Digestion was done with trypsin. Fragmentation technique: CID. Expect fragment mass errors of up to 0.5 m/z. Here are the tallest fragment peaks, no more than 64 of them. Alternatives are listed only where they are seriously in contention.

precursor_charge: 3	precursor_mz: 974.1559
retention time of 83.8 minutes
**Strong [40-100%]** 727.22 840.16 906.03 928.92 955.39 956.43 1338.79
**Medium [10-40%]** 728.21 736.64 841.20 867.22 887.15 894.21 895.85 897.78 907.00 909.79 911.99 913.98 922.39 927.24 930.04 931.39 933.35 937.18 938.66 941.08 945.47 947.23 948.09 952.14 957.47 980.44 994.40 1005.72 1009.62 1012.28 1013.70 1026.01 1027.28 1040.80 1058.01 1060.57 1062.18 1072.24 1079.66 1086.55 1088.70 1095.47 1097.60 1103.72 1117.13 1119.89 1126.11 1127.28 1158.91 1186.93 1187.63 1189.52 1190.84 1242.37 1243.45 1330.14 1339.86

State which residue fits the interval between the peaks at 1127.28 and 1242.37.
The spacing of 115.09 matches aspartate (D), whose residue mass is 115.03.

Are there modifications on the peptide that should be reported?
None.

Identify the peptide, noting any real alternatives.
IMSENLLTSIHILNVDTADIGEYQCK
Certainty: confident
Runners-up: nothing close

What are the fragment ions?
y6 727.22
y7 or b15^2 840.16
y16^2 909.79
b17^2 948.09
y8 955.39
b19^2 1040.80
y19^2 1060.57
b20^2 1097.60
y20^2 1117.13
b21^2 1126.11
y10 1127.28
y11 1242.37
y11 13C 1243.45
y24^2 1338.79

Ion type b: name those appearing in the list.
b17, b19, b20 and b21.